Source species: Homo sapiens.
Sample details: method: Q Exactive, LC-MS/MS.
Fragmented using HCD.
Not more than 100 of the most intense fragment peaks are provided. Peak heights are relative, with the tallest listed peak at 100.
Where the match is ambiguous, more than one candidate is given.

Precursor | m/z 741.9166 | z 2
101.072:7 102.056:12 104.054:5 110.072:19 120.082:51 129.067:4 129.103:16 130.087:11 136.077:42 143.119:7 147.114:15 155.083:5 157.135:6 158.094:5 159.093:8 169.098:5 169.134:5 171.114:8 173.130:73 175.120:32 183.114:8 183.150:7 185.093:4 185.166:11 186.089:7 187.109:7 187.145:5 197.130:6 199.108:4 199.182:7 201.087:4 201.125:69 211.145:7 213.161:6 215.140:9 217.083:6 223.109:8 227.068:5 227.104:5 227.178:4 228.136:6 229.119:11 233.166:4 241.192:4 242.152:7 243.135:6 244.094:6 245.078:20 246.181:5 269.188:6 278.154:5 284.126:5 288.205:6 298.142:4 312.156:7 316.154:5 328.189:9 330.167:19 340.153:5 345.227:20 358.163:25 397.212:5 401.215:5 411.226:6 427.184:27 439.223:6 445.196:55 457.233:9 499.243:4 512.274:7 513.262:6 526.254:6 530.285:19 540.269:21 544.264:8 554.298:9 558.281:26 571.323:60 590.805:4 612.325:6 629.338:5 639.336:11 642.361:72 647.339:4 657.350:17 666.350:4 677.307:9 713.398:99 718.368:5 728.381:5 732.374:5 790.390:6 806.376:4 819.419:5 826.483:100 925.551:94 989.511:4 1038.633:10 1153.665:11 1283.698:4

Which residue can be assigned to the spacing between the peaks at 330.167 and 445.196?
A gap of 115.029 fits aspartate (D), residue mass 115.027.

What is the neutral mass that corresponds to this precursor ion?
Take the m/z, subtract 1.00728, multiply what remains by 2, and you get 1481.819 Da.

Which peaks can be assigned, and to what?
175.120 -> y1, 288.205 -> y2, 345.227 -> y3, 571.323 -> y5, 642.361 -> y6, 713.398 -> y7, 826.483 -> y8, 925.551 -> y9, 1038.633 -> y10, 1153.665 -> y11, 201.125 -> b2, 330.167 -> b3, 445.196 -> b4, 558.281 -> b5, 657.350 -> b6, 158.094 -> y1-NH3, 554.298 -> y5-NH3, 183.114 -> b2-H2O, 312.156 -> b3-H2O, 427.184 -> b4-H2O, 540.269 -> b5-H2O, 639.336 -> b6-H2O, 173.130 -> a2, 530.285 -> a5, 143.119 -> int(GL-CO), 169.098 -> int(AP), 171.114 -> int(GL), 185.166 -> int(IV-CO), 199.108 -> int(PE-CO), 213.161 -> int(IV), 215.140 -> int(LE-CO), 217.083 -> int(ED-CO), 227.068 -> int(ED-H2O), 227.104 -> int(PE), 229.119 -> int(DI), 243.135 -> int(LE), 245.078 -> int(ED), 284.126 -> int(PEG), 298.142 -> int(APE), 328.189 -> int(DIV), 340.153 -> int(LED-H2O), 358.163 -> int(LED), 397.212 -> int(PEGL), 457.233 -> int(EDIV), 102.056 -> immonium E

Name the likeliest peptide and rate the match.
SLEDIVIAAPEGLR
Confidence in the match: 99%
Other contenders: none found